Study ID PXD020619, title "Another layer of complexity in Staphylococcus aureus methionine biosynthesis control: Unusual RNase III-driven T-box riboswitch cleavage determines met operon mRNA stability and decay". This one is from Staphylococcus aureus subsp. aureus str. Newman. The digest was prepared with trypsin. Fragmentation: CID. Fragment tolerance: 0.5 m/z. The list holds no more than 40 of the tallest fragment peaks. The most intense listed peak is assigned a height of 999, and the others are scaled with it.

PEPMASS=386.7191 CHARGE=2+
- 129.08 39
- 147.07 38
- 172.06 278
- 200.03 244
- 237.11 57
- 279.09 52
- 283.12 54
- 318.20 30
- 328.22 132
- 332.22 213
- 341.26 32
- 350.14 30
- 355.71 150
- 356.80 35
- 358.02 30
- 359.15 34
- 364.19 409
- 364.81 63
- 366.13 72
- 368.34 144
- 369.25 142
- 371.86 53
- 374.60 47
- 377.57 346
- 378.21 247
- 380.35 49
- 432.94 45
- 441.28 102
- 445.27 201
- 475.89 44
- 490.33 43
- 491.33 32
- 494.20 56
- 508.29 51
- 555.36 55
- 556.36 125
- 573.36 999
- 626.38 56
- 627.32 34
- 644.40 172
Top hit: [+57.0215]-AAQLGQK
Reliability: probable
Other candidates: none close
Mods: carbamidomethylation on the N-terminus | Mass error: -0.3 ppm | Intensity explained: 59% | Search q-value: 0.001 | Observed mass: 771.424 Da | Stretches of unproven order: G5-Q6
Matched peaks: 147.07 (y1); 172.06 (a2); 200.03 (b2); 328.22 (b3); 332.22 (y3); 377.57 (parent-H2O^2+); 441.28 (b4); 445.27 (y4); 555.36 (y5-H2O); 556.36 (y5-NH3); 573.36 (y5); 626.38 (b6); 644.40 (y6)